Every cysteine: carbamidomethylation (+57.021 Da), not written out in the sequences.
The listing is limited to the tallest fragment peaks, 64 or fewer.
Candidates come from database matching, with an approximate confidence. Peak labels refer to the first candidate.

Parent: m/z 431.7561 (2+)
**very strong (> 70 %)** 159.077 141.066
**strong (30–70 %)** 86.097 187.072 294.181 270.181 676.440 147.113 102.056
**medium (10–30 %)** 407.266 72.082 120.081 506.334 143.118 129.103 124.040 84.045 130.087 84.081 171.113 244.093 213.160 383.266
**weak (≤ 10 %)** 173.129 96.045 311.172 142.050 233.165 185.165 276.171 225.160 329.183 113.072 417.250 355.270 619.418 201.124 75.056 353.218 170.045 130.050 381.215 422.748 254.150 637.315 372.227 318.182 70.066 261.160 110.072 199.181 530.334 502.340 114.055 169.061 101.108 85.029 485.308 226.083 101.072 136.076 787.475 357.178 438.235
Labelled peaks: immonium V 72.082, immonium E-18 84.045, immonium K-17 84.081, immonium L/I 86.097, immonium K 101.108, immonium E 102.056, immonium F 120.081, y1-18 129.103, y1-17 130.087, internal-GI-28 143.118, y1 147.113, a2 159.077, b2-18 169.061, internal-GI 171.113, internal-IV-28 185.165, b2 187.072, internal-IV 213.160, b3-18 226.083, internal-LF-28 233.165, b3 244.093, internal-LF 261.160, internal-GIV 270.181, y2-18 276.171, y2 294.181, a4 329.183, b4 357.178, internal-GIVL 383.266, y3 407.266, prec-18^2+ 422.748, b5-18 438.235, y4 506.334, y5 619.418, y6 676.440, y7-18 787.475
Peptide call: GEGIVLFK
Est. probability: 0.99
Runners-up: none found
Theoretical neutral mass: 861.4960 Da
Precursor error: +1.9 ppm
Cleavages seen: 6 of 7
Stretches of unproven order: G1-E2

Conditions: The enzyme used for digestion was trypsin. Fragmentation: HCD.